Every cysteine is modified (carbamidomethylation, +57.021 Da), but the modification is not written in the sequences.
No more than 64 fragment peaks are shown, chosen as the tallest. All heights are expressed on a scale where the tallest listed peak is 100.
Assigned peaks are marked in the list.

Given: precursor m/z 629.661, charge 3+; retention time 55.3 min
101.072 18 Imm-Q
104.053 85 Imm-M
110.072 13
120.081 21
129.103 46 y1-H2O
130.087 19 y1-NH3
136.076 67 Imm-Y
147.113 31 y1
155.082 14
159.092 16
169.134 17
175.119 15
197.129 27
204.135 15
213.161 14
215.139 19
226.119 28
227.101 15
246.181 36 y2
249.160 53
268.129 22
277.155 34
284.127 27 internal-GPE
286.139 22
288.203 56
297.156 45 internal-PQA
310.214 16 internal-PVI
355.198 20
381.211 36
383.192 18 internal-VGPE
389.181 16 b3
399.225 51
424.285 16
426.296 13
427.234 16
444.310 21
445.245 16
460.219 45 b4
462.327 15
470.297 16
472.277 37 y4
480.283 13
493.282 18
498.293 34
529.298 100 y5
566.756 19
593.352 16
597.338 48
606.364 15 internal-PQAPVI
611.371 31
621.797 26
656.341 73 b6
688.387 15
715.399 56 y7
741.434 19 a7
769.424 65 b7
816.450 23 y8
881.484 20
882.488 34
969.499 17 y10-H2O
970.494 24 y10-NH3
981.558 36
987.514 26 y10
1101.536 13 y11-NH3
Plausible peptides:
#1 YPQAPVIMGNTSVGPEVK (99%)
Molecular formula: C84H135N21O26S
Intensity explained: 50%
Source protein: Aldehyde oxidase (AOX1, Q06278)
Position in protein: 259-276
Organism: Homo sapiens
Precursor neutral mass: 1885.961 Da
Order not shown by the fragments: Y1-Q3, P5-V6, G9-N10, S12-V13, P15-E16

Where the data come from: The sample was taken from Homo sapiens. Sample conditions: material: liver tissue; method: LC-MS/MS, Q Exactive HF. Digest: trypsin. Fragment ions were generated by HCD.